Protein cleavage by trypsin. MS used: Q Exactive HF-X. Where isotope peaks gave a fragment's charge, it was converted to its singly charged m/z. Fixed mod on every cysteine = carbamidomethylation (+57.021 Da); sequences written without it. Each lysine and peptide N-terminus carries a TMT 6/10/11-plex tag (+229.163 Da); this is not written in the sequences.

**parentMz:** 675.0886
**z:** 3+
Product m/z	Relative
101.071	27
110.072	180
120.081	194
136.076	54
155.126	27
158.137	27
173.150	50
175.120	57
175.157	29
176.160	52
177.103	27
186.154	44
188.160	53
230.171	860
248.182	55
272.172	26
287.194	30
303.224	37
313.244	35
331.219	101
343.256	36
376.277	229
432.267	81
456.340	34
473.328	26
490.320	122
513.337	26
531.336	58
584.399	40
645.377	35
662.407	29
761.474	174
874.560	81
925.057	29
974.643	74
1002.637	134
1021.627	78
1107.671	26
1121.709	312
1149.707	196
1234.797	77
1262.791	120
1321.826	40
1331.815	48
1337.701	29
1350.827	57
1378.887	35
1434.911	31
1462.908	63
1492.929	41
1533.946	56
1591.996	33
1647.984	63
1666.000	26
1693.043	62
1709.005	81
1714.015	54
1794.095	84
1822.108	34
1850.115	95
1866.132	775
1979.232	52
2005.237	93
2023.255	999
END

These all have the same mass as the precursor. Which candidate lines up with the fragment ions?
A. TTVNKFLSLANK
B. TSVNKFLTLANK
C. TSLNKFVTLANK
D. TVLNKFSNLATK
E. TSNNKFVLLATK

It is A, TTVNKFLSLANK. Counting the matched b and y ions gives 19 for A, 7 for B, 15 for C, 4 for D and 4 for E.

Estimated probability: 0.99
Labelled peaks:
  2023.255 precursor
  230.171 intact tag
  1121.709 a6
  376.277 y1
  1149.707 b6
  120.081 imm(F)
  761.474 y5
  1002.637 b5
  490.320 y2
  1262.791 b7
  331.219 b1
  874.560 y6
  432.267 b2
  1021.627 y7
  1234.797 a7
  974.643 a5
  1462.908 b9
  1647.984 b11
  1693.043 y11
  531.336 b3
  1533.946 b10
  1331.815 b8-H2O
  1492.929 y9
  303.224 a1
  1378.887 y8
  645.377 b4
  1591.996 y10
  1434.911 a9